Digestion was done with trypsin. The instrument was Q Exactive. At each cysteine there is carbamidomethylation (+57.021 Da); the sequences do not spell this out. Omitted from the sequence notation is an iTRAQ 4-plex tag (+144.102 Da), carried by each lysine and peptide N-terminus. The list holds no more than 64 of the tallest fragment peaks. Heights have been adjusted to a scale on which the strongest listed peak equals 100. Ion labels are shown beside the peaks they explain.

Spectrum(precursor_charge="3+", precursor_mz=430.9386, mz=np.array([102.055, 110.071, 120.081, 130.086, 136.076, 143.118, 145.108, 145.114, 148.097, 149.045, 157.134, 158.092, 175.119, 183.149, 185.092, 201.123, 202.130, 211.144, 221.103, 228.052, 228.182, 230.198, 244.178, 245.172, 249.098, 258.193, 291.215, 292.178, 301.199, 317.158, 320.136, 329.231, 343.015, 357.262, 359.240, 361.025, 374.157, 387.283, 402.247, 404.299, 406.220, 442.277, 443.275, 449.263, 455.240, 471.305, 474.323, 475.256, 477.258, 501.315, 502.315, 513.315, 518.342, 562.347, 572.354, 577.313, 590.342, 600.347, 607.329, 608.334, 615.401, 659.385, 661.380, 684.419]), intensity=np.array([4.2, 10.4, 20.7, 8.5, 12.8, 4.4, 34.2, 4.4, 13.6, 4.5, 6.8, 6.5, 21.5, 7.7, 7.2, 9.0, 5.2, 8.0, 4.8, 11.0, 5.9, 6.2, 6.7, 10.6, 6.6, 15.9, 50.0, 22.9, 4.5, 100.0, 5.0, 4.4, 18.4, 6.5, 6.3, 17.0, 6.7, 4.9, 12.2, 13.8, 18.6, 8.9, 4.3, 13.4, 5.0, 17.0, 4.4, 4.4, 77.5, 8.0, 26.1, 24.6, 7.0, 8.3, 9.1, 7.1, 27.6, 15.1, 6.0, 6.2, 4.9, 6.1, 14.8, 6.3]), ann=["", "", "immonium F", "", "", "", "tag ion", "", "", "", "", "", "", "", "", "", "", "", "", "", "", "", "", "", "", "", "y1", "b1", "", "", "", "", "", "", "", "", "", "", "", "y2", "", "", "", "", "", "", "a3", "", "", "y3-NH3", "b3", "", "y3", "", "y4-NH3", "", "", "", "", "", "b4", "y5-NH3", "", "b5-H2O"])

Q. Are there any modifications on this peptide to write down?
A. No, none.

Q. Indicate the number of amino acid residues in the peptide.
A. Number of residues: 9.

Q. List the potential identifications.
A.
  FPILSANIK, 99%

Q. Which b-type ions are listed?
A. b1, b3 and b4.